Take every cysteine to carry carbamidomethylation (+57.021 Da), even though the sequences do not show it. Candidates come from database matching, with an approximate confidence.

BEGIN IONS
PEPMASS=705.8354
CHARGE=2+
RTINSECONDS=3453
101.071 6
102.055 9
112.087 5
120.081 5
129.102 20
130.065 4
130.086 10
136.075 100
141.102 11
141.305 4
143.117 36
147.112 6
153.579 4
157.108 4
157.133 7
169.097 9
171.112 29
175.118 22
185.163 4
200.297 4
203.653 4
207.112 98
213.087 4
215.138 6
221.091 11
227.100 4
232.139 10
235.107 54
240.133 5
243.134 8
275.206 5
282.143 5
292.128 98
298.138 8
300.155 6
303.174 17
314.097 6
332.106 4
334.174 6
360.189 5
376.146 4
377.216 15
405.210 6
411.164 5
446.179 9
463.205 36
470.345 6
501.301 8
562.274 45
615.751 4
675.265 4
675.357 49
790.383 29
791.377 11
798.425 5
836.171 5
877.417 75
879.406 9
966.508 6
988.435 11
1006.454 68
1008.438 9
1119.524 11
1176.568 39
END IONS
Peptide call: AYGLESDIVCAGR
Conf.: 0.99
Calculated monoisotopic mass: 1409.6609 Da | Precursor error: -3.3 ppm | Intensity explained: 80% | Backbone bonds with an ion: 11 of 12 | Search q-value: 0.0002 | Organism: Nitrospira moscoviensis | Stretches of unproven order: A1-Y2
Fragment ions:
175.12 y1+
232.14 y2+
303.17 y3+
463.21 y4+
562.27 y5+
675.36 y6+
790.38 y7+
877.42 y8+
1006.45 y9+
1176.57 y11+
235.11 b2+
292.13 b3+
405.21 b4+
157.11 y1-H2O+
446.18 y4-NH3+
207.11 a2+
377.22 a4+
143.12 GL-CO internal
171.11 GL internal
215.14 LE-CO internal
221.09 YG internal
243.13 LE internal
282.14 GLE-H2O internal
300.16 GLE internal
314.10 ESD-H2O internal
332.11 ESD internal
334.17 YGL internal
102.06 imm(E)
112.09 imm(R-NH3)
136.08 imm(Y)

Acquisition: This sample is of Nitrospira moscoviensis origin. Experimental condition: run type: fraction series; strain: M-1; genome: NZ_CP011801.1; material: cells; medium: NOB mineral salts medium with nitrite; setting: membrane bioreactor, steady state; extract: soluble protein fraction, high pH reversed-phase fractionated; fraction: high pH fraction 3. The digest was prepared with trypsin. MS used: Q Exactive.